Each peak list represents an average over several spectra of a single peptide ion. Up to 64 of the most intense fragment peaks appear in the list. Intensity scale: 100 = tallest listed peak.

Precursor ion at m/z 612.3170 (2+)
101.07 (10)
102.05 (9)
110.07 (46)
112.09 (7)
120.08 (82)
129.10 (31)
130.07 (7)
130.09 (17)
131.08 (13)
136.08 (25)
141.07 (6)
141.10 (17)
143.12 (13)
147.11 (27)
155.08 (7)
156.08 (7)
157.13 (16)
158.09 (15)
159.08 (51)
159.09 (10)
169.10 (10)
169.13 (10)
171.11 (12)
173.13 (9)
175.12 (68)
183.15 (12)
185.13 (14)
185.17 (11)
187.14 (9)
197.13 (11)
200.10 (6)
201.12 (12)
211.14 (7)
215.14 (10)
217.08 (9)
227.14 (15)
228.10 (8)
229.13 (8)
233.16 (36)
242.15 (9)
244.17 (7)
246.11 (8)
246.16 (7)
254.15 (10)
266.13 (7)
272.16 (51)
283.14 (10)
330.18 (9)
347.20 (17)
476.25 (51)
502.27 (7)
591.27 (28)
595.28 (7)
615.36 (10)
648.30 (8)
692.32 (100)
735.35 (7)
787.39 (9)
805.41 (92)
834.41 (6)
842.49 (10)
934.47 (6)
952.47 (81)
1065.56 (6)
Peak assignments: y1 +R (175.12); y2 +A (246.16); y3 +T (347.20); y4 +E (476.25); y5 +D (591.27); y6 +T (692.32); y7 +L (805.41); y8 +F (952.47); y9 +L (1065.56); b2 +TG (159.08); b3 +L (272.16); y1-NH3 (158.09); y2-NH3 (229.13); y3-NH3 (330.18); y7-H2O (787.39); y8-H2O (934.47); b2-H2O (141.07); b3-H2O (254.15); a2 (131.08); a3 (244.17); GL-CO internal (143.12); GL internal (171.11); LT-CO internal (187.14); LT-H2O internal (197.13); LT internal (215.14); TD internal (217.08); imm E (102.05); imm R-NH3 (112.09); imm F (120.08)
Call: TGLFLTDETAR
P(correct): 0.99
Lower-ranked matches: none
PTMs: none
Chemical formula: C53H86N14O19
Protein match: Glyceraldehyde-3-phosphate dehydrogenase A (gapA, P0A9B2)
Location: 97-107
Residues whose order the peaks leave open: T1-G2

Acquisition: Source organism: Escherichia coli. Fragment ions were generated by HCD.